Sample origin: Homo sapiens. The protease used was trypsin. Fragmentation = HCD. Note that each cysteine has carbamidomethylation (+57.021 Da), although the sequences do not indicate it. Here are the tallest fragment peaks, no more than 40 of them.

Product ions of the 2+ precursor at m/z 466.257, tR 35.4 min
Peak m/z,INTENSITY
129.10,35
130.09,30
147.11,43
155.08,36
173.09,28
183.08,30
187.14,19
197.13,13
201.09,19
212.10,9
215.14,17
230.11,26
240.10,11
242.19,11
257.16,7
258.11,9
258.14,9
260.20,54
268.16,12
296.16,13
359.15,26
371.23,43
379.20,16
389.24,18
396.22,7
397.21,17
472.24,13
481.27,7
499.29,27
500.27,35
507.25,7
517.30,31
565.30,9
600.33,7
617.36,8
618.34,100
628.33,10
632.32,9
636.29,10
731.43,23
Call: EALTQQ[Deamidated]LK
How sure: fairly confident
Modified residues: deamidation on Q6; Formula: C40H70N10O15; Calculated monoisotopic mass: 930.5022 Da; Matched intensity: 81%; Observed mass: 930.499 Da
Ion assignments:
- 129.10: y1-H2O
- 130.09: y1-NH3
- 147.11: y1
- 173.09: a2
- 183.08: b2-H2O
- 187.14: internal LT-CO
- 197.13: internal LT-H2O
- 201.09: b2
- 212.10: internal TQ-H2O
- 215.14: internal LT
- 230.11: internal TQ
- 242.19: y2-H2O
- 258.11: internal QQ[Deamidated]
- 260.20: y2
- 296.16: b3-H2O
- 359.15: internal TQQ[Deamidated]
- 371.23: y3-H2O
- 389.24: y3
- 397.21: b4-H2O
- 472.24: internal LTQQ[Deamidated]
- 499.29: y4-H2O
- 500.27: y4-NH3
- 517.30: y4
- 600.33: y5-H2O
- 618.34: y5
- 731.43: y6